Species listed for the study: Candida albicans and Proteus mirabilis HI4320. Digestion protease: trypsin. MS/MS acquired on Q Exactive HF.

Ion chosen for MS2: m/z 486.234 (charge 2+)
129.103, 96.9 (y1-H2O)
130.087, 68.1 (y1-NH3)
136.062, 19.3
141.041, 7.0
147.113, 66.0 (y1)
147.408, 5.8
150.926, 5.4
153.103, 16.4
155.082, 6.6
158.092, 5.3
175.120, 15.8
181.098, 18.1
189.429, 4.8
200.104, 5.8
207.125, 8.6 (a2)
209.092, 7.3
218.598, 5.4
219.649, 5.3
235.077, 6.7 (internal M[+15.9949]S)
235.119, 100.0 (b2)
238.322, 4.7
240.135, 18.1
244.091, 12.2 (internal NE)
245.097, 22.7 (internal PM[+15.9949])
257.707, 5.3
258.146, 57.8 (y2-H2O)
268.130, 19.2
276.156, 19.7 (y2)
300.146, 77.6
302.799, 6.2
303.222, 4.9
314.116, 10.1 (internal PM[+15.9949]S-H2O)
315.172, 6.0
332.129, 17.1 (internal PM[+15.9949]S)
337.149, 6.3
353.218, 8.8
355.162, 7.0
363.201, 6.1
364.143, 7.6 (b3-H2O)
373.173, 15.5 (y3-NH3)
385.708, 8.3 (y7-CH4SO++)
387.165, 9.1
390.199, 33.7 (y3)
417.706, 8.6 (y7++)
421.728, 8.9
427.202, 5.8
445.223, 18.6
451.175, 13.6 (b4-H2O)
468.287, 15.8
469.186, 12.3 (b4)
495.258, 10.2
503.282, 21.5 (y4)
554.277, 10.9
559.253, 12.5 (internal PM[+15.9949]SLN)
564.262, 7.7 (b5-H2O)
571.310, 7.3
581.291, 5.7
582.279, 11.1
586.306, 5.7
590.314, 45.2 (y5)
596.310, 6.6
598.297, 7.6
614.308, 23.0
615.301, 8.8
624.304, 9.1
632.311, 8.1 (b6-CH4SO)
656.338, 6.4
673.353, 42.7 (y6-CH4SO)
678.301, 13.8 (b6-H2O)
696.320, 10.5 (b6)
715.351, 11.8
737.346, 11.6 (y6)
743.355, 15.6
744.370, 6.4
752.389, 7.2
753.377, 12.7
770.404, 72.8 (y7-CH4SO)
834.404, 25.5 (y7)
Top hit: HPM[+15.9949]SLNEK
Assignment confidence: 0.99
Mods: oxidation on M3 | Molecular formula: C40H66N12O14S | Theoretical neutral mass: 970.4542 Da | Explained intensity: 62% | Backbone bonds with an ion: 7 of 7 | From protein: Glycosyltransferase (PMI3114, B4F0S7) | Precursor neutral mass: 970.453 Da